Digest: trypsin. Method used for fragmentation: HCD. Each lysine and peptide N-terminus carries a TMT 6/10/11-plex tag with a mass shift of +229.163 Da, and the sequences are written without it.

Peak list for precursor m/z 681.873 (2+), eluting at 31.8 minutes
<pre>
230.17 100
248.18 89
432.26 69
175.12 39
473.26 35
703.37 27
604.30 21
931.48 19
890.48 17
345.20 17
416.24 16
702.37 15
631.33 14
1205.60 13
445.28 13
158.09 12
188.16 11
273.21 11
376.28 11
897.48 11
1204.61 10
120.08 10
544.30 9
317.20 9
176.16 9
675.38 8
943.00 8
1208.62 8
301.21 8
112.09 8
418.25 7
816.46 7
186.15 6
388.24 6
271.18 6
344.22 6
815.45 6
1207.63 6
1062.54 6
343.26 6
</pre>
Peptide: AGDMVIDGSIR - almost certain, 99%
Elemental formula: C54[13C]4H100N15[15N]O19S | Calculated mass: 1361.7176 Da | Backbone bonds with an ion: 7 of 10 | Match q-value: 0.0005 | Stretches of unproven order: G2-D3, G8-I10
Peak identities:
- Imm-R-17, 112.09
- y1-17, 158.09
- y1, 175.12
- intact tag, 230.17
- y2-17, 271.18
- a1, 273.21
- b1, 301.21
- y4, 432.26
- b3, 473.26
- b4, 604.30
- a5, 675.38
- b5, 703.37
- b6, 816.46
- y8, 890.48
- b7, 931.48
- y10, 1062.54